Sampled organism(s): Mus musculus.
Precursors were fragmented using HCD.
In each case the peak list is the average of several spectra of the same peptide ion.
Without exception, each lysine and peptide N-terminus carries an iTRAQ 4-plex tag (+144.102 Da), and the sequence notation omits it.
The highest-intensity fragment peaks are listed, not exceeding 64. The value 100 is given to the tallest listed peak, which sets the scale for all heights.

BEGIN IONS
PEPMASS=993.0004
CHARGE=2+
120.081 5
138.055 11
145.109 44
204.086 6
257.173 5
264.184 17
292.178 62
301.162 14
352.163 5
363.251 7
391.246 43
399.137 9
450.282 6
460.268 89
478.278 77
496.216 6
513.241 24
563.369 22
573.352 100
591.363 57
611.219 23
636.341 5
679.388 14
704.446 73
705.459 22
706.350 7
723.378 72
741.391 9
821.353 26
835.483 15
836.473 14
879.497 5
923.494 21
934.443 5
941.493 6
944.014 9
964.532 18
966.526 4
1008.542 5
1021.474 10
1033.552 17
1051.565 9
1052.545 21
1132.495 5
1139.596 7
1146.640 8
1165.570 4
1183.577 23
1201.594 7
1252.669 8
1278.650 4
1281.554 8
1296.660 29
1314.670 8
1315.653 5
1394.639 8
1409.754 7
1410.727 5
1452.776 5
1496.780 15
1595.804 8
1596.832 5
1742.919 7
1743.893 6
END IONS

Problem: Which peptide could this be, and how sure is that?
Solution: FVSILMESIPLPDRGS(ph) - secure

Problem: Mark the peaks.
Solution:
120.081  imm F
145.109  cleaved tag
264.184  a1
292.178  b1
301.162  y3-H3PO4
363.251  a2
391.246  b2
399.137  y3
450.282  a3
460.268  b3-H2O
478.278  b3
513.241  y5-H3PO4
563.369  a4
573.352  b4-H2O
591.363  b4
611.219  y5
636.341  PLPDRG internal
704.446  b5
705.459  b5 isotope
723.378  y7-H3PO4
821.353  y7
835.483  b6
836.473  y8-H3PO4
923.494  y9-H3PO4
934.443  y8
944.014  precursor-H3PO4++
964.532  b7
1021.474  y9
1033.552  b8-H2O
1051.565  b8
1052.545  y10-H3PO4
1132.495  y10-H2O
1146.640  b9-H2O
1183.577  y11-H3PO4
1281.554  y11
1296.660  y12-H3PO4
1394.639  y12
1409.754  y13-H3PO4
1496.780  y14-H3PO4

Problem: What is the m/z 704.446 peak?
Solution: The ion b5 gives the peak at m/z 704.446; it corresponds to the first 5 residues (FVSIL), charge 1+.

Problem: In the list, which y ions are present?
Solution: y3, y5, y7, y8, y9, y11 and y12.

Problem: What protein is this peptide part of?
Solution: Purine nucleoside phosphorylase (Pnp, P23492), residues 274 to 289.

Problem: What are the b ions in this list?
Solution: b1, b2, b3, b4, b5, b6, b7 and b8.